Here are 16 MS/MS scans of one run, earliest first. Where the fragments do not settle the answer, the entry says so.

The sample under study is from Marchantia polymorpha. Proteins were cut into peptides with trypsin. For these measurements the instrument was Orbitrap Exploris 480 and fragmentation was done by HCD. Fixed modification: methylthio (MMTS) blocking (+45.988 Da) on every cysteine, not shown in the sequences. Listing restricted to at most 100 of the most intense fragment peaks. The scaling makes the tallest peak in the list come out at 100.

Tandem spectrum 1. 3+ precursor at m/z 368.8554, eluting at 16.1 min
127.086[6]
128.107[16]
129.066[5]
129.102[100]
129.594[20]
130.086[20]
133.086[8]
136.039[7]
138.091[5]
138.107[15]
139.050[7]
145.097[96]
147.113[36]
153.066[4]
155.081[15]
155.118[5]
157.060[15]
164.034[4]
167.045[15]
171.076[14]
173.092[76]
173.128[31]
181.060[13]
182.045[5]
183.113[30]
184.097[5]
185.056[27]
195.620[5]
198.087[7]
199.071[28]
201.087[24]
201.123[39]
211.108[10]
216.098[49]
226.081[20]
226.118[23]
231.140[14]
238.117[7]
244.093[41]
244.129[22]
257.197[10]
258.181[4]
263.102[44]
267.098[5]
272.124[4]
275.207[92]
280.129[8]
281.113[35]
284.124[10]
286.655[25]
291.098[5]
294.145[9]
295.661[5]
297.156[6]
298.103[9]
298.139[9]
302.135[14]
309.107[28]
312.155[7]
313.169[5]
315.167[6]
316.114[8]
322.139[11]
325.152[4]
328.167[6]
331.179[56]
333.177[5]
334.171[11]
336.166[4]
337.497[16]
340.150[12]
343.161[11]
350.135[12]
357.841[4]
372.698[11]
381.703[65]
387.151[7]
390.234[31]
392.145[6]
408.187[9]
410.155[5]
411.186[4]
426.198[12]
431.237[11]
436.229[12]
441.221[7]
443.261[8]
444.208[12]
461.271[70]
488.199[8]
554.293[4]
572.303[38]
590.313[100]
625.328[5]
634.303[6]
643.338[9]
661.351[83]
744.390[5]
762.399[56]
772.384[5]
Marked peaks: {"y1-18": 129.102, "y1-17": 130.086, "y1": 147.113, "y4(2+)": 231.140, "y2-18": 244.129, "y5-18(2+)": 286.655, "y5(2+)": 295.661, "y3-18": 315.167, "y6(2+)": 331.179, "y3": 333.177, "internal EGAE": 387.151, "b4-18": 426.198, "y4-18": 443.261, "b4": 444.208, "y4": 461.271, "y5-18": 572.303, "y5": 590.313, "y6-18": 643.338, "y6": 661.351, "a7": 744.390, "b7": 772.384}
Proposed sequence: EKEGAEKADK
Estimated confidence: medium, 75%
Lower-ranked matches: EKGEAEKADK [very low, 5%]
Measured neutral mass: 1103.544 Da

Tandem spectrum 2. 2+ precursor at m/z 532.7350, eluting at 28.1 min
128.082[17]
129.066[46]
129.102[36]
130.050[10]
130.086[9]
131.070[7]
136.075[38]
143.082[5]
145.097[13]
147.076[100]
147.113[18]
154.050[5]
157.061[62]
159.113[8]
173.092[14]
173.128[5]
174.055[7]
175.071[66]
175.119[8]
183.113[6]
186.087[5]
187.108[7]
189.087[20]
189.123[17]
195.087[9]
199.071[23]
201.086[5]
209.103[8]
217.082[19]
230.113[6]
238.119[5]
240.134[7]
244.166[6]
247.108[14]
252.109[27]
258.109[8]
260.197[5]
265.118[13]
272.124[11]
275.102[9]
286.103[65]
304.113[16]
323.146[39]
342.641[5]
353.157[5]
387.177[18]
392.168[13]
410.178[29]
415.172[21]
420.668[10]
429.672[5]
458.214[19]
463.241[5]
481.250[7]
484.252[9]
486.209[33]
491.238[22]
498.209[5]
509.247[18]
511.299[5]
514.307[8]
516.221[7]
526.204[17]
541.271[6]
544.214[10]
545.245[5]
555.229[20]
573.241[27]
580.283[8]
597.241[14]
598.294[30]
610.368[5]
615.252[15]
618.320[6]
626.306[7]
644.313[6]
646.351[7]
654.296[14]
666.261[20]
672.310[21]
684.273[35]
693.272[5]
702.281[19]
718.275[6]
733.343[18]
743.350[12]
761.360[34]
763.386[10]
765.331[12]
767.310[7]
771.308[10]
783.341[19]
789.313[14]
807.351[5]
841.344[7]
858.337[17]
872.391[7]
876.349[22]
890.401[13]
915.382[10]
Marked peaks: no assignments
Proposed sequence: no confident match
Measured neutral mass: 1063.455 Da

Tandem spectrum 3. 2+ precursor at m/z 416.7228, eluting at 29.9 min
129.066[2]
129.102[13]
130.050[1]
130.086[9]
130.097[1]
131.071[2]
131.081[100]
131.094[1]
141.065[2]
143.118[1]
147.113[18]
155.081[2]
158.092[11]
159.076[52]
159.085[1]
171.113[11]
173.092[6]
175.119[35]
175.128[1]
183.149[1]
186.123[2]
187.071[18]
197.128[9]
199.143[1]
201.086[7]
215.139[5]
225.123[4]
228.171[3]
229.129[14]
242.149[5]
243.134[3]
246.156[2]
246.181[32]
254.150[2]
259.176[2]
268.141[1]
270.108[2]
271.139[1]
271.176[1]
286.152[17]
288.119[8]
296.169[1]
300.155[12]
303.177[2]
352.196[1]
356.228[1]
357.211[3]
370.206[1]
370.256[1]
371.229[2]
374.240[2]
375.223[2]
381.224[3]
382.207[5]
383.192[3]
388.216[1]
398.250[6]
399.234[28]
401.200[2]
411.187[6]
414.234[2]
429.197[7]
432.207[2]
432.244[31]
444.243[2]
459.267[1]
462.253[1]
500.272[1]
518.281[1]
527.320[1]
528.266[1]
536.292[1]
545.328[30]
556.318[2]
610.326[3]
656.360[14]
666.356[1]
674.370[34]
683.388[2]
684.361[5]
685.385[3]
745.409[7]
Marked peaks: {"y1-18": 129.102, "y1-17": 130.086, "a2": 131.081, "b2-18": 141.065, "internal LG-28": 143.118, "y1": 147.113, "b2": 159.076, "internal LG": 171.113, "internal AE-28": 173.092, "internal GE": 187.071, "internal AE": 201.086, "internal EL-28": 215.139, "internal EL-18": 225.123, "y2-18": 228.171, "internal EL": 243.134, "y2": 246.181, "b3-18": 270.108, "b3": 288.119, "internal ELG": 300.155, "y3-18": 357.211, "y3": 375.223, "b4-18": 383.192, "b4": 401.200, "y4-18": 414.234, "internal ELGE": 429.197, "y4": 432.244, "y5-18": 527.320, "y5": 545.328, "y6-18": 656.360, "y6": 674.370, "y7": 745.409}
Proposed sequence: SAELGEVK
Estimated confidence: high, 99%
Explained intensity: 68% | Measured neutral mass: 831.431 Da | Residues whose order the peaks leave open: none

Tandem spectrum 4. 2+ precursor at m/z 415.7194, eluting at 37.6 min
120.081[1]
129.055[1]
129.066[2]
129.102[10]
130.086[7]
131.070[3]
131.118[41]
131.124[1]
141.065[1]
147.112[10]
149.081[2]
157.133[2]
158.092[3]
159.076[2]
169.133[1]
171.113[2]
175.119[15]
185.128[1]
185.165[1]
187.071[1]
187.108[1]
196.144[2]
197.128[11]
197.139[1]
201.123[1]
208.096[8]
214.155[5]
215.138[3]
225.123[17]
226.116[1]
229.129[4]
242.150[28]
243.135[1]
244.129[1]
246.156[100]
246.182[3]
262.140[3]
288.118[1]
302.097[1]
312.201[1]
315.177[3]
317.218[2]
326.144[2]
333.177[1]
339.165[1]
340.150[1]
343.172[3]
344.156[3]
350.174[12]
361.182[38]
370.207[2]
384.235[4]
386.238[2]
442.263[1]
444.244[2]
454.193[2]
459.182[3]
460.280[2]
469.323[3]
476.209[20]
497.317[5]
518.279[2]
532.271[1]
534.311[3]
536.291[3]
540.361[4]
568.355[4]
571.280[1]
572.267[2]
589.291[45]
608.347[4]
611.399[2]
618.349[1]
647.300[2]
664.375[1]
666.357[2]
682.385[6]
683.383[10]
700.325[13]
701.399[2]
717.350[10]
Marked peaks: {"y1-17": 158.092, "internal DA-28": 159.076, "y1": 175.119, "internal DA": 187.071, "a2": 214.155, "b2-17": 225.123, "y2-17": 229.129, "b2": 242.150, "y2": 246.156, "internal DDA": 302.097, "y3-18": 343.172, "y3-17": 344.156, "y6-18(2+)": 350.174, "y3": 361.182, "y4-17": 459.182, "y4": 476.209, "y5-18": 571.280, "y5-17": 572.267, "y5": 589.291, "y6-17": 700.325, "y6": 717.350}
Proposed sequence: LQLDDAR
Estimated confidence: low, 55%
Lower-ranked matches: QLLDDAR [very low, 20%]
Measured neutral mass: 829.424 Da

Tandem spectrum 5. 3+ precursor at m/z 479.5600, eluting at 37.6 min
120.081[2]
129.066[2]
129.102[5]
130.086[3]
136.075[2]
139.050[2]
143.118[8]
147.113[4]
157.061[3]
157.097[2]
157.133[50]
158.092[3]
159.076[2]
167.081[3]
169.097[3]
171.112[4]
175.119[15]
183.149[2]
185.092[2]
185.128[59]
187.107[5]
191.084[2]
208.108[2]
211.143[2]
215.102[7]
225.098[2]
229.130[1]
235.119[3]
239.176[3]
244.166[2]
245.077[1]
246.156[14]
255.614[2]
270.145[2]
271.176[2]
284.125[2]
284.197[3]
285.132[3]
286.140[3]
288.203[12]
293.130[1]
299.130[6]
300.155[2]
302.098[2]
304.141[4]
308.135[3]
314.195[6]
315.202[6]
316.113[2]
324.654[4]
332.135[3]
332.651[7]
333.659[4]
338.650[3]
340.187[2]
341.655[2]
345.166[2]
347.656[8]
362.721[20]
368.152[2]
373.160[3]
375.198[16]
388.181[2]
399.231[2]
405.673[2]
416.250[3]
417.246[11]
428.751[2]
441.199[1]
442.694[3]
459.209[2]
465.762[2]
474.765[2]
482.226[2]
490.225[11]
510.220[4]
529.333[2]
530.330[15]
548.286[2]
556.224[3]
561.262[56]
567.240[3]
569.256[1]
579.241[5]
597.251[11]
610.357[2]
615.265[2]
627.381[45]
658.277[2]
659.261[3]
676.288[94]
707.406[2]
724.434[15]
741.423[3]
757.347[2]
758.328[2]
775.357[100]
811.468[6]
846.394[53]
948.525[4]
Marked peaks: no assignments
Proposed sequence: no reliable match
Measured neutral mass: 1435.658 Da
Several fragments fit a peptide of similar m/z: LAVDADEAR (2+, m/z 480.24): y1 175.119, b2 185.128, y2 246.156, b3 284.197, y3 375.198, y4 490.225, y5 561.262, y6 676.288, y7 775.357, y8 846.394

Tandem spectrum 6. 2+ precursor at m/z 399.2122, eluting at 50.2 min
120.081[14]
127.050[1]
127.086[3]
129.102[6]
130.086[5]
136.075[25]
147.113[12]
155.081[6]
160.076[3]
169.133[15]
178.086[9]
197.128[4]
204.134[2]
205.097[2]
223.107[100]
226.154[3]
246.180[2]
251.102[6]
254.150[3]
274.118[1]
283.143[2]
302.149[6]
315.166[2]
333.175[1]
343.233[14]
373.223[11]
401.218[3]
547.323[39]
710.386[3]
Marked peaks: {"Imm-F": 120.081, "internal GP-28": 127.086, "y1-18": 129.102, "y1-17": 130.086, "Imm-Y": 136.075, "y1": 147.113, "internal GP": 155.081, "internal PV-28": 169.133, "internal PV": 197.128, "internal FG": 205.097, "a2": 223.107, "y2": 246.180, "b2": 251.102, "internal GPV": 254.150, "internal FGP": 302.149, "y3": 343.233, "internal FGPV": 401.218, "y5": 547.323, "y6": 710.386}
Proposed sequence: SYFGPVK
Estimated confidence: fairly high, 85%
Explained intensity: 88% | Measured neutral mass: 796.410 Da | Residues whose order the peaks leave open: F3-G4

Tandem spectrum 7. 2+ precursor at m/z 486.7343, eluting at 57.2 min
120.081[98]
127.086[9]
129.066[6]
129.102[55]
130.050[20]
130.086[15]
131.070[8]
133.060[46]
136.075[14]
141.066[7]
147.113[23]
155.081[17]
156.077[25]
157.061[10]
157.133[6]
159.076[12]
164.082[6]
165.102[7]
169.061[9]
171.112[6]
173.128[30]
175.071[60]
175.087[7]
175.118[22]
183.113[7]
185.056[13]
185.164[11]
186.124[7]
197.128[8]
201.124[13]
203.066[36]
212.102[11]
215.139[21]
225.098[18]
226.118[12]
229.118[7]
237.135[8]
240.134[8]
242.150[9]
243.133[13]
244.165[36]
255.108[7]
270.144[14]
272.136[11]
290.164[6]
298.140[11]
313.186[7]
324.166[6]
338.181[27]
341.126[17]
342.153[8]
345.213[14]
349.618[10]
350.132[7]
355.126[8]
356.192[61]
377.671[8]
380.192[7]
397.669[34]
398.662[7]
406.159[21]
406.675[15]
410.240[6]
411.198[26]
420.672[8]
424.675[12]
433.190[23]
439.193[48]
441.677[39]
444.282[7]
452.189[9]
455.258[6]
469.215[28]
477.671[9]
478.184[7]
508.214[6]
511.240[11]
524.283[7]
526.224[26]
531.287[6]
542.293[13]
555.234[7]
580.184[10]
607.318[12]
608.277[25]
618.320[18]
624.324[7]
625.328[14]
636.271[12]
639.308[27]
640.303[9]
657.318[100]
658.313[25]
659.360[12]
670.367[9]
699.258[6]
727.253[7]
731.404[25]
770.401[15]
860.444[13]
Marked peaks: no assignments
Proposed sequence: no confident match
Measured neutral mass: 971.454 Da

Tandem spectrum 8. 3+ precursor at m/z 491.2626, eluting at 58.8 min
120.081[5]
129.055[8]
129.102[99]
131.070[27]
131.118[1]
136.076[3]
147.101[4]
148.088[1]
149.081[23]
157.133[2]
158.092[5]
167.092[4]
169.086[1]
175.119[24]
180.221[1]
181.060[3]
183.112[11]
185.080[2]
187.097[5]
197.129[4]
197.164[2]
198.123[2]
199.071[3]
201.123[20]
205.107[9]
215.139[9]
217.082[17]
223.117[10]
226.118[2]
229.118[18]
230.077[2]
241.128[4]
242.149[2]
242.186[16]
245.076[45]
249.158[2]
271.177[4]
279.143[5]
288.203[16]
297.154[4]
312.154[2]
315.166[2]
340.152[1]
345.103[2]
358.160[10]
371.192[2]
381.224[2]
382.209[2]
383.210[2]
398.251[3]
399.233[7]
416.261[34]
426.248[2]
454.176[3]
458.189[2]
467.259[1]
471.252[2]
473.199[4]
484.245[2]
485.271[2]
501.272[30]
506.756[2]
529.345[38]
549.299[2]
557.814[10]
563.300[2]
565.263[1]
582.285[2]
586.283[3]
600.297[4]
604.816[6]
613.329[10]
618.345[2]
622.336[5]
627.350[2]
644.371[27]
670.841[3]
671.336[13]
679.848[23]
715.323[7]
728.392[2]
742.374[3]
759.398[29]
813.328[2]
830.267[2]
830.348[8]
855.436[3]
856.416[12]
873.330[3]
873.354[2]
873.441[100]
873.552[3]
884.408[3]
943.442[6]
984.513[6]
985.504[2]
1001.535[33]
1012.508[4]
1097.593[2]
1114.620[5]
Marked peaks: no assignments
Proposed sequence: unknown
Measured neutral mass: 1470.766 Da

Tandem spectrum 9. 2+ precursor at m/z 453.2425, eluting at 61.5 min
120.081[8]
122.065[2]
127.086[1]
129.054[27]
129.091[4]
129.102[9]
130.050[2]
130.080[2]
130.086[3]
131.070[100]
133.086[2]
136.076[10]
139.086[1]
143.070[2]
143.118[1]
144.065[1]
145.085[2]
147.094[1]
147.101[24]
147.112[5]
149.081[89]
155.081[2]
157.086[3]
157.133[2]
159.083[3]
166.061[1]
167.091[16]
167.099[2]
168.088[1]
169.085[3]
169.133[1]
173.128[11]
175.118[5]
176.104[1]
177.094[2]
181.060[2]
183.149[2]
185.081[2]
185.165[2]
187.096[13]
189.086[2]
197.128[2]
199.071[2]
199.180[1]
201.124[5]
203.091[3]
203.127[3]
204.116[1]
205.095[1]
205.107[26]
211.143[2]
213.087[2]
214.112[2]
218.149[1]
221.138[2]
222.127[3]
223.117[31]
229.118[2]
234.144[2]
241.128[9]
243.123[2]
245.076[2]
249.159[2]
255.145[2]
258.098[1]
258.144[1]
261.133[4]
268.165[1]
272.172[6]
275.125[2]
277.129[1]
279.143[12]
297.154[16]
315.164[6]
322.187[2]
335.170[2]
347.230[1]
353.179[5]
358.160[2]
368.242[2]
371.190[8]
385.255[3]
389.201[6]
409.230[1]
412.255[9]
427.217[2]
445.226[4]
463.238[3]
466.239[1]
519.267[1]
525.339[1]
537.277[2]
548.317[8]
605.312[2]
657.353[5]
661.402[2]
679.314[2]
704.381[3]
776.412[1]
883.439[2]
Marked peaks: {"Imm-Y": 136.076, "y1": 175.118, "b2": 245.076, "y2-17": 255.145, "y2": 272.172, "b3": 358.160, "y3": 385.255, "y4": 548.317, "y5": 661.402}
Proposed sequence: EDIYIPR
Estimated confidence: medium, 65%
Measured neutral mass: 904.470 Da

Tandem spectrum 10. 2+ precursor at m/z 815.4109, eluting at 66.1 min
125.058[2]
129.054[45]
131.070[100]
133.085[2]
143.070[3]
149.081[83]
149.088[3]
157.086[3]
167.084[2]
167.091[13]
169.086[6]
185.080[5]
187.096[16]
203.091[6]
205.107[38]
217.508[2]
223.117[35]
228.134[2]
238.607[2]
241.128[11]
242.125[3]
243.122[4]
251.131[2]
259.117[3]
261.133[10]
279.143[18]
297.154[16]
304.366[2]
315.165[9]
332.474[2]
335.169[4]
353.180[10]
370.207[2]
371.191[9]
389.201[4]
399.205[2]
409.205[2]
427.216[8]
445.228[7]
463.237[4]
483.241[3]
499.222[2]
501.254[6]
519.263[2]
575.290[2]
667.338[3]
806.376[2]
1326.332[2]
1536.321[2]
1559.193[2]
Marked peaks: no assignments
Proposed sequence: no peptide assigned
Measured neutral mass: 1628.807 Da

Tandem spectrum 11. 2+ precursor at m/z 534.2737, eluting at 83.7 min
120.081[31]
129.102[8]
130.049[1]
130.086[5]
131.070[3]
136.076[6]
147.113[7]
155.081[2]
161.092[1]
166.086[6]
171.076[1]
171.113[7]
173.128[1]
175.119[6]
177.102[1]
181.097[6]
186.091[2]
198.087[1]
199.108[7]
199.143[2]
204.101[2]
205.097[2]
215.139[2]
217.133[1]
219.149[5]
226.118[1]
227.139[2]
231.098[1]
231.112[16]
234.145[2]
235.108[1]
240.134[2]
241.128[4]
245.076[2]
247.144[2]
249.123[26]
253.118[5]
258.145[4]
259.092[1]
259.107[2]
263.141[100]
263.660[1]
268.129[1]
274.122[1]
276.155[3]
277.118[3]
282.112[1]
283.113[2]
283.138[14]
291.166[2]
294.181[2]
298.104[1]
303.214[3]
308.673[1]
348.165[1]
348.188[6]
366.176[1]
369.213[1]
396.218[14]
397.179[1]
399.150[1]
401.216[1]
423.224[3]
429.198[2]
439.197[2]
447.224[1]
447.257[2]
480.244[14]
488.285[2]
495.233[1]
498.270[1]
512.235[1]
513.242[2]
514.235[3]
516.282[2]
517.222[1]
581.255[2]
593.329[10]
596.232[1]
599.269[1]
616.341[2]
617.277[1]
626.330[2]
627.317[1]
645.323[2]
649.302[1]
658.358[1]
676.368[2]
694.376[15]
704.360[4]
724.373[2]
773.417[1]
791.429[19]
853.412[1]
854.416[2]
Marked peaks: {"Imm-F": 120.081, "y1-18": 129.102, "y1-17": 130.086, "y1": 147.113, "a2": 249.123, "y2-18": 258.145, "b2-18": 259.107, "y2": 276.155, "b2": 277.118, "internal PTIG": 369.213, "y7(2+)": 396.218, "y3": 423.224, "internal IGFE": 447.224, "y4": 480.244, "internal PTIGF": 516.282, "y5": 593.329, "b6-18": 627.317, "b6": 645.323, "y6-18": 676.368, "y6": 694.376, "y7-18": 773.417, "y7": 791.429}
Proposed sequence: EFPTIGFEK
Estimated confidence: high, 98%
Explained intensity: 38% | Measured neutral mass: 1066.533 Da | Residues whose order the peaks leave open: E1-F2

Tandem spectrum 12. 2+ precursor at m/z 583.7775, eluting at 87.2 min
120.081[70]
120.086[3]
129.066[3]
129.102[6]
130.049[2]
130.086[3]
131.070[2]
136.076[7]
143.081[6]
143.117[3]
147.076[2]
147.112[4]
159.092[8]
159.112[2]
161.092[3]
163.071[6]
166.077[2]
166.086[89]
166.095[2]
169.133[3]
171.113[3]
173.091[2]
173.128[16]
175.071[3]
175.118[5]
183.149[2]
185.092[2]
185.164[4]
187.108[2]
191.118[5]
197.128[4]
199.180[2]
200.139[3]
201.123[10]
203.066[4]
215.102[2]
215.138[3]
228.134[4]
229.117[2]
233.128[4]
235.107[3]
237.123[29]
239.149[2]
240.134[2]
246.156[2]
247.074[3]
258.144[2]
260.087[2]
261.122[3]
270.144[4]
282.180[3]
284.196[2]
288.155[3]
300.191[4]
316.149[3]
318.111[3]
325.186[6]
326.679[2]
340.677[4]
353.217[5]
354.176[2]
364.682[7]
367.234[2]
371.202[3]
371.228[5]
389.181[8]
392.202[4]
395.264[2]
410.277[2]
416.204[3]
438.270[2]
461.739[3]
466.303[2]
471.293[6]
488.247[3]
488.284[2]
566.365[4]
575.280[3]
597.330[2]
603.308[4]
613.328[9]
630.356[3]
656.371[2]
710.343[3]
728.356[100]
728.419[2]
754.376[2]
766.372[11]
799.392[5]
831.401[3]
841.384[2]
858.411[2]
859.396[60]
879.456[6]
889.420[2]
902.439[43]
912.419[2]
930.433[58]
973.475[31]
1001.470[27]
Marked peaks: no assignments
Proposed sequence: not identified
Measured neutral mass: 1165.540 Da

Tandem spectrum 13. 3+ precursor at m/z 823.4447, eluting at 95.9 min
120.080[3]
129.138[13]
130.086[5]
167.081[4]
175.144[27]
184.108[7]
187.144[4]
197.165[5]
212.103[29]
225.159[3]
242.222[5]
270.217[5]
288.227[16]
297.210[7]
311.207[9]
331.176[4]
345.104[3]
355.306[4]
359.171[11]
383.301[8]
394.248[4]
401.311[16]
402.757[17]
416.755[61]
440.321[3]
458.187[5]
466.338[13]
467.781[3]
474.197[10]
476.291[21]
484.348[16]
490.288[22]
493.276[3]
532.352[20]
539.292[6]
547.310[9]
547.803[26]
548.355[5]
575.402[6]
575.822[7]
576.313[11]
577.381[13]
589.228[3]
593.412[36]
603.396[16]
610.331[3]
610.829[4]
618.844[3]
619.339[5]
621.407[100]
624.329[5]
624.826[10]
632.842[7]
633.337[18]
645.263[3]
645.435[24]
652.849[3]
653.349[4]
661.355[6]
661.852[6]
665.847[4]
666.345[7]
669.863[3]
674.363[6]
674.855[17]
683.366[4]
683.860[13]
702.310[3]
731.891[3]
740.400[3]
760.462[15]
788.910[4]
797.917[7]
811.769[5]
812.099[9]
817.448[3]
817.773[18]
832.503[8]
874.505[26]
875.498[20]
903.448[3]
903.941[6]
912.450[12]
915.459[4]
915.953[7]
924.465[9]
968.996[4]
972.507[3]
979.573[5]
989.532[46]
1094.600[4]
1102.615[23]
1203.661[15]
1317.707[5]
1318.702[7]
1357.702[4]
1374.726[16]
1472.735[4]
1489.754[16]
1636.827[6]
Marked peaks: no assignments
Proposed sequence: unknown
Measured neutral mass: 2467.312 Da

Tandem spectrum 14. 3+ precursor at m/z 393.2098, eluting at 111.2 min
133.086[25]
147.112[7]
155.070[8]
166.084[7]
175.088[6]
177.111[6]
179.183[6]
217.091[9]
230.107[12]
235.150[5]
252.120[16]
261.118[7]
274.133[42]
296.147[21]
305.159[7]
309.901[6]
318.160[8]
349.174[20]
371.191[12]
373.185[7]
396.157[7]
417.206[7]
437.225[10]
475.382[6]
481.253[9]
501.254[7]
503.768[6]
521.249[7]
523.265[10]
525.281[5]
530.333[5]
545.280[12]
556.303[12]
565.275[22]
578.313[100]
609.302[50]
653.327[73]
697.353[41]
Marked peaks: no assignments
Proposed sequence: unidentified
Measured neutral mass: 1176.608 Da

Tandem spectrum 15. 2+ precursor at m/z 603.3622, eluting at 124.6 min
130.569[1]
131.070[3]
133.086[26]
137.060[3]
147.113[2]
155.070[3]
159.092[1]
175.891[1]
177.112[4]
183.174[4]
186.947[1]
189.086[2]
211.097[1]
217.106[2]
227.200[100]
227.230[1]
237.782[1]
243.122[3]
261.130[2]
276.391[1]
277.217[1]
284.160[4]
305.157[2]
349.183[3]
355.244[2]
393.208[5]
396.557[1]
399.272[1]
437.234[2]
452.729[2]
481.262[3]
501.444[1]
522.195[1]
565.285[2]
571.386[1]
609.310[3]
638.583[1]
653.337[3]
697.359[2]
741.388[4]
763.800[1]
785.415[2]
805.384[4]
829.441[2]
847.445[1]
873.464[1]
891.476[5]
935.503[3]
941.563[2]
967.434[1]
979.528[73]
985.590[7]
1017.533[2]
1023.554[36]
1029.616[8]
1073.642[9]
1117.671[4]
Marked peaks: no assignments
Proposed sequence: no reliable match
Measured neutral mass: 1204.710 Da

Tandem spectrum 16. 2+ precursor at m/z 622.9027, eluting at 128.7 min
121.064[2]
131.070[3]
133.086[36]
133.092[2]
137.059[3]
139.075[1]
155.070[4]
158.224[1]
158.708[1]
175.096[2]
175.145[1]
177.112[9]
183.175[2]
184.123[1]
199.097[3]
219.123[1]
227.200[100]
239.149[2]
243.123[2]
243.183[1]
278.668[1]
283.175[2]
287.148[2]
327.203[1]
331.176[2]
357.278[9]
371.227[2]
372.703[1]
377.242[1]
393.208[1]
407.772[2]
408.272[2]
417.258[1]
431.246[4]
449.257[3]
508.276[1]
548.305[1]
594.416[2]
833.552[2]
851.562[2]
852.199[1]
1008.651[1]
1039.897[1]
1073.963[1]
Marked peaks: no assignments
Proposed sequence: no peptide assigned
Measured neutral mass: 1243.791 Da